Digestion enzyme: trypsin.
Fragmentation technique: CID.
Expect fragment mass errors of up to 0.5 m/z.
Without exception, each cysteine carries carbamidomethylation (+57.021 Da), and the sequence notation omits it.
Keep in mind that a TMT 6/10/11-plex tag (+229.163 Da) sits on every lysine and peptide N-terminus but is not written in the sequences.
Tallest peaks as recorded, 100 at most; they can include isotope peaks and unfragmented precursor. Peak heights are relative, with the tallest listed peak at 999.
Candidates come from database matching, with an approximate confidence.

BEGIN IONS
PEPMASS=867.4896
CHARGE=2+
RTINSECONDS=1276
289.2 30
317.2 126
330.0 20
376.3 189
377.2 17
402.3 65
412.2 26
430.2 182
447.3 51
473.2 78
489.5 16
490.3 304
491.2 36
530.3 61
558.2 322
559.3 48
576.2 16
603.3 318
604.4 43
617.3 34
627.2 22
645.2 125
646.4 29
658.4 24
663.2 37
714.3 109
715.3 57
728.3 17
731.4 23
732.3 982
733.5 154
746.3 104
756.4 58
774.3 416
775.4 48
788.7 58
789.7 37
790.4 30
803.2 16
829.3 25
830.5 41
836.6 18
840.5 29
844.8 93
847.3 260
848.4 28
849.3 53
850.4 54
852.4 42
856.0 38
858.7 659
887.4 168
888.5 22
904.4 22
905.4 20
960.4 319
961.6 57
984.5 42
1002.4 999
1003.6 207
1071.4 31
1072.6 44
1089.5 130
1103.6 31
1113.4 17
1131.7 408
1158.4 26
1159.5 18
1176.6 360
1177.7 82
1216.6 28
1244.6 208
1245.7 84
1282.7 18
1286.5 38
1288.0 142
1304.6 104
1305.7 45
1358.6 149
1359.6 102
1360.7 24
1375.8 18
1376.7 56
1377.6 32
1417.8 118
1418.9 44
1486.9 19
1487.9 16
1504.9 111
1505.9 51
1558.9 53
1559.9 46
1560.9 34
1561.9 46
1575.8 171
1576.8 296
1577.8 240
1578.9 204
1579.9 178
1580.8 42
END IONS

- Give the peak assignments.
  a1 (289.2), b1 (317.2), y1 (376.3), y1 13C (377.2), a2 (402.3), b2-H2O (412.2), b2 (430.2), y2-NH3 (473.2), y2 (490.3), y2 13C (491.2), a3 (530.3), b3 (558.2), b3 13C (559.3), y3 (603.3), y3 13C (604.4), a4 (617.3), b4-H2O (627.2), b4 (645.2), b4 13C (646.4), y4-H2O (714.3), y4 (732.3), y4 13C (733.5), b5-H2O (756.4), b5 (774.3), b5 13C (775.4), y5 (847.3), y5 13C (848.4), precursor-H2O^2 (858.7), b6 (887.4), b6 13C (888.5), y6 (960.4), y6 13C (961.6), b7-H2O (984.5), b7 (1002.4), b7 13C (1003.6), y7-H2O (1071.4), y7 (1089.5), a8 (1103.6), b8 (1131.7), y8 (1176.6), y8 13C (1177.7), a9 (1216.6), b9 (1244.6), b9 13C (1245.7), y9-H2O (1286.5), y9 (1304.6), y9 13C (1305.7), b10 (1358.6), b10 13C (1359.6), y10 (1417.8), y10 13C (1418.9)

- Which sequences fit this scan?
  SLQSELDEINK 0.99

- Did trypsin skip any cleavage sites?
  No missed sites.

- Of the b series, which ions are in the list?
  b1, b2, b3, b4, b5, b6, b7, b8, b9 and b10.

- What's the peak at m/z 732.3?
  Ion y4 is the peak at m/z 732.3: the last 4 residues (EINK), charge 1+.

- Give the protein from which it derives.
  Occludin (OCLN, Q16625), residues 445 to 455.